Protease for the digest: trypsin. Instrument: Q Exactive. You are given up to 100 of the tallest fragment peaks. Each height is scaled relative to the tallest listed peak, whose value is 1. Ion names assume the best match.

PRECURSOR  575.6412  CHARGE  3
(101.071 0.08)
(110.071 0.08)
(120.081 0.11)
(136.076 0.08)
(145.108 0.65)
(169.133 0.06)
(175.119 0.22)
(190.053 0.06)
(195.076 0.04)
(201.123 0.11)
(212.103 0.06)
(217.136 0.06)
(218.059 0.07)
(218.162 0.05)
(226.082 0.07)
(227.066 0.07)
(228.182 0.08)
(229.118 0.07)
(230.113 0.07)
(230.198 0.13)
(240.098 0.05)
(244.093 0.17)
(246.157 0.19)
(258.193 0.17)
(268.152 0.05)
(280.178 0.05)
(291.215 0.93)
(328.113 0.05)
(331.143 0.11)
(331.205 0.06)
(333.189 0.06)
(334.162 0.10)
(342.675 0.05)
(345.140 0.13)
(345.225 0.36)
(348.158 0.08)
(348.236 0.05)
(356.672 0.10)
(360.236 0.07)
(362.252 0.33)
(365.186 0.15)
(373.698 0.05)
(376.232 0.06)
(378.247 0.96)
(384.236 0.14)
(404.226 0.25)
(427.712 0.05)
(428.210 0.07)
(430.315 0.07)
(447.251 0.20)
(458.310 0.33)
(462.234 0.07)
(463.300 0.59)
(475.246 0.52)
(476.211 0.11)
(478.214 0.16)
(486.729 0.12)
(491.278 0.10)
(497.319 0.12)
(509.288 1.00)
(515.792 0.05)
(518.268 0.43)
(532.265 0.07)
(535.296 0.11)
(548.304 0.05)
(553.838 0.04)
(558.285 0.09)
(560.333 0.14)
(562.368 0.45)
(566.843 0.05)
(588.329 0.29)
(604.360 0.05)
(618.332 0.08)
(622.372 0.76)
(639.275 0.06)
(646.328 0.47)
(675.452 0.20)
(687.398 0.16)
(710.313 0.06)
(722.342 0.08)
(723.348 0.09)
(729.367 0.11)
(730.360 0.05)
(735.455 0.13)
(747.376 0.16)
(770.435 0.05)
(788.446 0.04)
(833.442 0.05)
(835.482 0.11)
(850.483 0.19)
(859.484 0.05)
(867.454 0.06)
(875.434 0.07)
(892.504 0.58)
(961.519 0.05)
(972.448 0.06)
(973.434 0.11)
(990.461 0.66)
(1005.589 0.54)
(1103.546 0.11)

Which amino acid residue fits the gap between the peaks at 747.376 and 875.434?
Difference 128.058, in line with glutamine (Q) (residue mass 128.059).

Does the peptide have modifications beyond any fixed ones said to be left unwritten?
Yes (an iTRAQ 4-plex tag on the N-terminus and an iTRAQ 4-plex tag on K13).

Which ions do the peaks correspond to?
y1 +K(itraq4) (291.215), y2 +S (378.247), y3 +M (509.288), y4 +I (622.372), y5 +I (735.455), y6 +D (850.483), b1 +(itraq4)-T (246.157), b2 +S (333.189), b3 +A (404.226), b4 +N (518.268), b5 +Q (646.328), b6 +T (747.376), b7 +Q (875.434), b8 +D (990.461), b9 +I (1103.546), y2-H2O (360.236), y3-H2O (491.278), y4-H2O (604.360), y7-NH3 (961.519), b6-H2O (729.367), b8-H2O (972.448), b8-NH3 (973.434), a1 (218.162), a3 (376.232), a5 (618.332), internal-DI-CO (201.123), internal-QT-H2O (212.103), internal-DI (229.118), internal-QT (230.113), internal-QD (244.093), internal-TQD (345.140), imm. Q (101.071), whole tag (145.108)

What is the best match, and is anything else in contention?
1. (itraq4)-TSANQTQDIIMSK(itraq4) (prob. 99%)